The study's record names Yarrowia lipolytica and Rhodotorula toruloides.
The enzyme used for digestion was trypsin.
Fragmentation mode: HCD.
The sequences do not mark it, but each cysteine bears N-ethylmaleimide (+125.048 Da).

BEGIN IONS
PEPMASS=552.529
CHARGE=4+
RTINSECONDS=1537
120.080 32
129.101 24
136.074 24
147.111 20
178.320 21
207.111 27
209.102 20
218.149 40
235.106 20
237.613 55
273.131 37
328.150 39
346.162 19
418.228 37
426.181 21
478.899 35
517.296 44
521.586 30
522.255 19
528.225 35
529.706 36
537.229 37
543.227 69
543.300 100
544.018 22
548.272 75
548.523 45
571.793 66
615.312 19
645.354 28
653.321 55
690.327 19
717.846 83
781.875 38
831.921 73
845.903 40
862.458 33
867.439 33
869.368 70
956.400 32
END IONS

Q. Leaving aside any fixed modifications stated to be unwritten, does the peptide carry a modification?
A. No, none to report.

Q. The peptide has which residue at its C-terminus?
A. Lysine [K].

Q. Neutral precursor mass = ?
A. From (m/z − 1.00728) × 4 we get 2206.087 Da.

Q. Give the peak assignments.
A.
- 129.101: y(1)-H2O
- 136.074: Y immonium
- 147.111: y(1)
- 209.102: b(2)
- 218.149: y(2)
- 237.613: b(4)++
- 273.131: b(5)++
- 328.150: b(3)-H2O
- 346.162: b(3)
- 418.228: y(4)
- 478.899: b(13)+++
- 517.296: y(5)
- 521.586: b(14)+++
- 522.255: b(10)++
- 528.225: b(5)-NH3
- 548.272: precursor-NH3++++
- 548.523: precursor-NH3++++ M+1
- 571.793: b(11)++
- 645.354: y(6)
- 653.321: b(12)++
- 717.846: b(13)++
- 781.875: b(14)++
- 831.921: y(15)++
- 845.903: b(15)++
- 867.439: y(16)++

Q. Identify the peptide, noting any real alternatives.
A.
- HAHQAGADRVVYEQQVAEAK	0.99

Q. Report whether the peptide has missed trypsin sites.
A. n = 1; after R9.

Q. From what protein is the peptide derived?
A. Structural maintenance of chromosomes protein 4 (RHTO0S_24e01508g, A0A061BGZ0, Rhodotorula toruloides), residues 712 to 731; number of other genes with the same peptide: 2.

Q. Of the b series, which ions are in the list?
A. b2, b3, b4, b5, b10, b11, b12, b13, b14 and b15.